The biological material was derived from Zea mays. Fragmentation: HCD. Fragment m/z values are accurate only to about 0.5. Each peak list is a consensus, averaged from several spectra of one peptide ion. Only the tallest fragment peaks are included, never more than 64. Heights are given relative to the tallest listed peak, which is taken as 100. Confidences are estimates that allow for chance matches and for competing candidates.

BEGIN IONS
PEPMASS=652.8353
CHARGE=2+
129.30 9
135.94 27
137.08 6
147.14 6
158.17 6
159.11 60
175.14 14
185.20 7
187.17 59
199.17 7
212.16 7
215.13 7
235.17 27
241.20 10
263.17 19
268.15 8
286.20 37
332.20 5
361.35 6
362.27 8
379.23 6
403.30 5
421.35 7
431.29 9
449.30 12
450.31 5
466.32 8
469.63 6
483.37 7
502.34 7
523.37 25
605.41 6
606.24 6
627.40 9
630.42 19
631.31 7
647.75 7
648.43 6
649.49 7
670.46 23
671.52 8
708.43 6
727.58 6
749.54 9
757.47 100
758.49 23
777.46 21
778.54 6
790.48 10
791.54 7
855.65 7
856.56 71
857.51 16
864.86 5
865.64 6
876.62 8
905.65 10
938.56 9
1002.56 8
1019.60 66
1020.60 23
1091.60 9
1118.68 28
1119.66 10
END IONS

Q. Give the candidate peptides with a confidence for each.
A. SVVYVSFGSFGR (99%)

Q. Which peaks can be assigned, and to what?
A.
ion	m/z
y1	175.14
y4	466.32
y5	523.37
y6	670.46
y7	757.47
y8	856.56
y9	1019.60
y10	1118.68
b2	187.17
b3	286.20
b4	449.30
y1-NH3	158.17
y2-NH3	215.13
y3-H2O	361.35
y3-NH3	362.27
y9-NH3	1002.56
b4-H2O	431.29
a2	159.11
a4	421.35
y6 M+1	671.52
y7 M+1	758.49
y8 M+1	857.51
y9 M+1	1020.60
y10 M+1	1119.66

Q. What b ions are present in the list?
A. b2, b3 and b4.

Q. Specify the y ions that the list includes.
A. y1, y4, y5, y6, y7, y8, y9 and y10.